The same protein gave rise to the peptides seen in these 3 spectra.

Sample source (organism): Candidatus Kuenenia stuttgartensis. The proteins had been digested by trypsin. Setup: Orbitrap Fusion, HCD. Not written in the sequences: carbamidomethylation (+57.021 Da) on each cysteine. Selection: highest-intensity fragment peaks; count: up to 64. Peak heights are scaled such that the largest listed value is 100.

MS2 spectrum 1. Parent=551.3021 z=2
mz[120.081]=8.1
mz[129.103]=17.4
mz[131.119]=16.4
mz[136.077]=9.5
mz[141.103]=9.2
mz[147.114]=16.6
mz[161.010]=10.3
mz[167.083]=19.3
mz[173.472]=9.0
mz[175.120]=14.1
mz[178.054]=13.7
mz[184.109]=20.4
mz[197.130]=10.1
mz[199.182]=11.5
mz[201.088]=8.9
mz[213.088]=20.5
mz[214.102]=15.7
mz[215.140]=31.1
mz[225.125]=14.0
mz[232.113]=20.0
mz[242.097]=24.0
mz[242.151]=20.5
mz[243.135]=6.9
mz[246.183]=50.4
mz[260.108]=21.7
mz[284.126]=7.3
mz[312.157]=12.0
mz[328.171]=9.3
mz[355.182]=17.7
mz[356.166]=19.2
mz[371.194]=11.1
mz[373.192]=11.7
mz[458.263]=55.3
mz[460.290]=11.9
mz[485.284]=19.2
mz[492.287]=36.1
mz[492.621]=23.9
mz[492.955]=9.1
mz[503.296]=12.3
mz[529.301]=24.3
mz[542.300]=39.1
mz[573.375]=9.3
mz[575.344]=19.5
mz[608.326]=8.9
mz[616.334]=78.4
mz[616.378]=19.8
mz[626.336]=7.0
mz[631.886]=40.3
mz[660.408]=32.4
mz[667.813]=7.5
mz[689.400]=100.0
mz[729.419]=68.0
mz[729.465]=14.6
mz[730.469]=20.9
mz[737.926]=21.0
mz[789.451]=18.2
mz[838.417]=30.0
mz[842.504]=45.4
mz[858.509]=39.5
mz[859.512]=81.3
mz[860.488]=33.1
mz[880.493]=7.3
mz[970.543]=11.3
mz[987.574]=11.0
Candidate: QMILSAPDVK - 99%
Fragment matches:
mz[120.081]=8.1 <n/a>
mz[129.103]=17.4 <y1-H2O>
mz[131.119]=16.4 <n/a>
mz[136.077]=9.5 <n/a>
mz[141.103]=9.2 <n/a>
mz[147.114]=16.6 <y1>
mz[161.010]=10.3 <n/a>
mz[167.083]=19.3 <n/a>
mz[173.472]=9.0 <n/a>
mz[175.120]=14.1 <n/a>
mz[178.054]=13.7 <n/a>
mz[184.109]=20.4 <n/a>
mz[197.130]=10.1 <n/a>
mz[199.182]=11.5 <n/a>
mz[201.088]=8.9 <n/a>
mz[213.088]=20.5 <n/a>
mz[214.102]=15.7 <n/a>
mz[215.140]=31.1 <n/a>
mz[225.125]=14.0 <n/a>
mz[232.113]=20.0 <a2>
mz[242.097]=24.0 <b2-H2O>
mz[242.151]=20.5 <n/a>
mz[243.135]=6.9 <n/a>
mz[246.183]=50.4 <y2>
mz[260.108]=21.7 <b2>
mz[284.126]=7.3 <APD internal>
mz[312.157]=12.0 <PDV internal>
mz[328.171]=9.3 <n/a>
mz[355.182]=17.7 <b3-H2O>
mz[356.166]=19.2 <b3-NH3>
mz[371.194]=11.1 <n/a>
mz[373.192]=11.7 <b3>
mz[458.263]=55.3 <y4>
mz[460.290]=11.9 <n/a>
mz[485.284]=19.2 <n/a>
mz[492.287]=36.1 <n/a>
mz[492.621]=23.9 <n/a>
mz[492.955]=9.1 <n/a>
mz[503.296]=12.3 <n/a>
mz[529.301]=24.3 <y5>
mz[542.300]=39.1 <precursor-H2O++>
mz[573.375]=9.3 <n/a>
mz[575.344]=19.5 <n/a>
mz[608.326]=8.9 <n/a>
mz[616.334]=78.4 <y6>
mz[616.378]=19.8 <n/a>
mz[626.336]=7.0 <b6-H2O>
mz[631.886]=40.3 <n/a>
mz[660.408]=32.4 <n/a>
mz[667.813]=7.5 <n/a>
mz[689.400]=100.0 <n/a>
mz[729.419]=68.0 <y7>
mz[729.465]=14.6 <n/a>
mz[730.469]=20.9 <n/a>
mz[737.926]=21.0 <n/a>
mz[789.451]=18.2 <n/a>
mz[838.417]=30.0 <b8-H2O>
mz[842.504]=45.4 <y8>
mz[858.509]=39.5 <n/a>
mz[859.512]=81.3 <n/a>
mz[860.488]=33.1 <n/a>
mz[880.493]=7.3 <n/a>
mz[970.543]=11.3 <n/a>
mz[987.574]=11.0 <n/a>
Further peaks fit a co-eluting peptide: IQEIINTIR, 2+, precursor 550.33. Ions: y1 175.120, b2 242.151, b3 371.194, y4 503.296, y5 616.378, y6 729.465, y7 858.509

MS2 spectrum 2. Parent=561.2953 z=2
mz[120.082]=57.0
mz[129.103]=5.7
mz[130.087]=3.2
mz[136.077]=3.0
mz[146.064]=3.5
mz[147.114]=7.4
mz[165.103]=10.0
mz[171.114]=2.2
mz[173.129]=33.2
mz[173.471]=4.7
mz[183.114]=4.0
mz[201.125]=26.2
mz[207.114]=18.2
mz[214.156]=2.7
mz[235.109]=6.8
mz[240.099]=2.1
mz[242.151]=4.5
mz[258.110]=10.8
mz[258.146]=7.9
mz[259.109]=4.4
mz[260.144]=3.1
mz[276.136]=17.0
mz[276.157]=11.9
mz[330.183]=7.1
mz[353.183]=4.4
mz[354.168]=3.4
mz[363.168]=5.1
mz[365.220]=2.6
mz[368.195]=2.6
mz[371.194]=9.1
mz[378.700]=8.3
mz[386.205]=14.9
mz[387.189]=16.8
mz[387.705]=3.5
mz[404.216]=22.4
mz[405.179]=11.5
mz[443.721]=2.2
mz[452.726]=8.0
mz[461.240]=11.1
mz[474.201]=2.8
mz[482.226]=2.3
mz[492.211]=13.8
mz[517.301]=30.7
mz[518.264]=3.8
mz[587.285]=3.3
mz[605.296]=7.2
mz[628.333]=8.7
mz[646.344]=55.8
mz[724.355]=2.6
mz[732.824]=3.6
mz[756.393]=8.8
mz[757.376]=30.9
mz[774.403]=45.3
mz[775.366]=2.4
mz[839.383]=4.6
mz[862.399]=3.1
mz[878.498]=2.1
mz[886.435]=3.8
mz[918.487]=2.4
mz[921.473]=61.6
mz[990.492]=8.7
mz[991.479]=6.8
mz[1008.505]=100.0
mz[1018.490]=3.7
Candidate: ISFQEIQEK - 99%
Fragment matches:
mz[120.082]=57.0 <F immonium>
mz[129.103]=5.7 <y1-H2O>
mz[130.087]=3.2 <y1-NH3>
mz[136.077]=3.0 <n/a>
mz[146.064]=3.5 <n/a>
mz[147.114]=7.4 <y1>
mz[165.103]=10.0 <n/a>
mz[171.114]=2.2 <n/a>
mz[173.129]=33.2 <a2>
mz[173.471]=4.7 <n/a>
mz[183.114]=4.0 <b2-H2O>
mz[201.125]=26.2 <b2>
mz[207.114]=18.2 <SF-CO internal>
mz[214.156]=2.7 <IQ-CO internal>
mz[235.109]=6.8 <SF internal>
mz[240.099]=2.1 <QE-H2O internal>
mz[242.151]=4.5 <IQ internal>
mz[258.110]=10.8 <QE internal>
mz[258.146]=7.9 <y2-H2O>
mz[259.109]=4.4 <n/a>
mz[260.144]=3.1 <n/a>
mz[276.136]=17.0 <FQ internal>
mz[276.157]=11.9 <y2>
mz[330.183]=7.1 <b3-H2O>
mz[353.183]=4.4 <QEI-H2O internal>
mz[354.168]=3.4 <n/a>
mz[363.168]=5.1 <SFQ internal>
mz[365.220]=2.6 <n/a>
mz[368.195]=2.6 <n/a>
mz[371.194]=9.1 <QEI internal>
mz[378.700]=8.3 <y6-H2O++>
mz[386.205]=14.9 <y3-H2O>
mz[387.189]=16.8 <y3-NH3>
mz[387.705]=3.5 <y6++>
mz[404.216]=22.4 <y3>
mz[405.179]=11.5 <FQE internal>
mz[443.721]=2.2 <n/a>
mz[452.726]=8.0 <y7-NH3++>
mz[461.240]=11.1 <y7++>
mz[474.201]=2.8 <n/a>
mz[482.226]=2.3 <n/a>
mz[492.211]=13.8 <SFQE internal>
mz[517.301]=30.7 <y4>
mz[518.264]=3.8 <FQEI internal>
mz[587.285]=3.3 <b5-H2O>
mz[605.296]=7.2 <b5>
mz[628.333]=8.7 <y5-H2O>
mz[646.344]=55.8 <y5>
mz[724.355]=2.6 <n/a>
mz[732.824]=3.6 <n/a>
mz[756.393]=8.8 <y6-H2O>
mz[757.376]=30.9 <y6-NH3>
mz[774.403]=45.3 <y6>
mz[775.366]=2.4 <n/a>
mz[839.383]=4.6 <n/a>
mz[862.399]=3.1 <n/a>
mz[878.498]=2.1 <n/a>
mz[886.435]=3.8 <n/a>
mz[918.487]=2.4 <n/a>
mz[921.473]=61.6 <y7>
mz[990.492]=8.7 <y8-H2O>
mz[991.479]=6.8 <y8-NH3>
mz[1008.505]=100.0 <y8>
mz[1018.490]=3.7 <n/a>

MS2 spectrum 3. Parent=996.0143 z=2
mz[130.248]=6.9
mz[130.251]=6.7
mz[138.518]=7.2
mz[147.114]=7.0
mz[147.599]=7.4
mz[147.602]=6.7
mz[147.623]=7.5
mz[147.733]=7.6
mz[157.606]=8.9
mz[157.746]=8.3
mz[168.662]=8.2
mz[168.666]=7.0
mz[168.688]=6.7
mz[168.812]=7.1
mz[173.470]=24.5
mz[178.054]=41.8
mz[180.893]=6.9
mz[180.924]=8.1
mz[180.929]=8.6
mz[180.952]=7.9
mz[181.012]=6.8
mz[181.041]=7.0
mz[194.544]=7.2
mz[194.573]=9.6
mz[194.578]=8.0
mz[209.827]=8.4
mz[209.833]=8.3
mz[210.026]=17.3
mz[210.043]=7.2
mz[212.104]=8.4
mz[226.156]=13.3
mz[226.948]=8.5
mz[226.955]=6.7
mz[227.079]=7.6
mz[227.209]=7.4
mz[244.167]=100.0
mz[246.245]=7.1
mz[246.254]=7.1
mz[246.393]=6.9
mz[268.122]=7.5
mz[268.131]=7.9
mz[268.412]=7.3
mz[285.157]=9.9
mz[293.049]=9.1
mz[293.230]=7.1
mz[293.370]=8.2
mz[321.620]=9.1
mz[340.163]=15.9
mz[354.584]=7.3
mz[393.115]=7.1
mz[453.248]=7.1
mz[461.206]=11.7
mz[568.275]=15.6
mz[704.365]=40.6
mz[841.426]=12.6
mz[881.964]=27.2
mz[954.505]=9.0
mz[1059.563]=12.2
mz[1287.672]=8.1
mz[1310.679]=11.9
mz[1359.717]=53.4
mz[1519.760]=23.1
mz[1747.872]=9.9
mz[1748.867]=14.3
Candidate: IDPNQLDQLLHPTFDPK - 99%
Fragment matches:
mz[130.248]=6.9 <n/a>
mz[130.251]=6.7 <n/a>
mz[138.518]=7.2 <n/a>
mz[147.114]=7.0 <y1>
mz[147.599]=7.4 <n/a>
mz[147.602]=6.7 <n/a>
mz[147.623]=7.5 <n/a>
mz[147.733]=7.6 <n/a>
mz[157.606]=8.9 <n/a>
mz[157.746]=8.3 <n/a>
mz[168.662]=8.2 <n/a>
mz[168.666]=7.0 <n/a>
mz[168.688]=6.7 <n/a>
mz[168.812]=7.1 <n/a>
mz[173.470]=24.5 <n/a>
mz[178.054]=41.8 <n/a>
mz[180.893]=6.9 <n/a>
mz[180.924]=8.1 <n/a>
mz[180.929]=8.6 <n/a>
mz[180.952]=7.9 <n/a>
mz[181.012]=6.8 <n/a>
mz[181.041]=7.0 <n/a>
mz[194.544]=7.2 <n/a>
mz[194.573]=9.6 <n/a>
mz[194.578]=8.0 <n/a>
mz[209.827]=8.4 <n/a>
mz[209.833]=8.3 <n/a>
mz[210.026]=17.3 <n/a>
mz[210.043]=7.2 <n/a>
mz[212.104]=8.4 <n/a>
mz[226.156]=13.3 <y2-H2O>
mz[226.948]=8.5 <n/a>
mz[226.955]=6.7 <n/a>
mz[227.079]=7.6 <n/a>
mz[227.209]=7.4 <n/a>
mz[244.167]=100.0 <y2>
mz[246.245]=7.1 <n/a>
mz[246.254]=7.1 <n/a>
mz[246.393]=6.9 <n/a>
mz[268.122]=7.5 <n/a>
mz[268.131]=7.9 <n/a>
mz[268.412]=7.3 <n/a>
mz[285.157]=9.9 <n/a>
mz[293.049]=9.1 <n/a>
mz[293.230]=7.1 <n/a>
mz[293.370]=8.2 <n/a>
mz[321.620]=9.1 <n/a>
mz[340.163]=15.9 <PNQ internal>
mz[354.584]=7.3 <n/a>
mz[393.115]=7.1 <n/a>
mz[453.248]=7.1 <PNQL internal>
mz[461.206]=11.7 <PTFD internal>
mz[568.275]=15.6 <b5>
mz[704.365]=40.6 <y6>
mz[841.426]=12.6 <y7>
mz[881.964]=27.2 <y15++>
mz[954.505]=9.0 <y8>
mz[1059.563]=12.2 <n/a>
mz[1287.672]=8.1 <b11>
mz[1310.679]=11.9 <y11>
mz[1359.717]=53.4 <n/a>
mz[1519.760]=23.1 <n/a>
mz[1747.872]=9.9 <b15>
mz[1748.867]=14.3 <b15 isotope>

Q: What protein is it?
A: Pyruvate, phosphate dikinase (ppsA, Q1Q177, Kuenenia stuttgartiensis).

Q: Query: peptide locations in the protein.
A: IDPNQLDQLLHPTFDPK (372-388), QMILSAPDVK (579-588), ISFQEIQEK (686-694).

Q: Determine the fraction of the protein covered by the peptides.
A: The protein has 922 residues and they cover 36 of them (4%).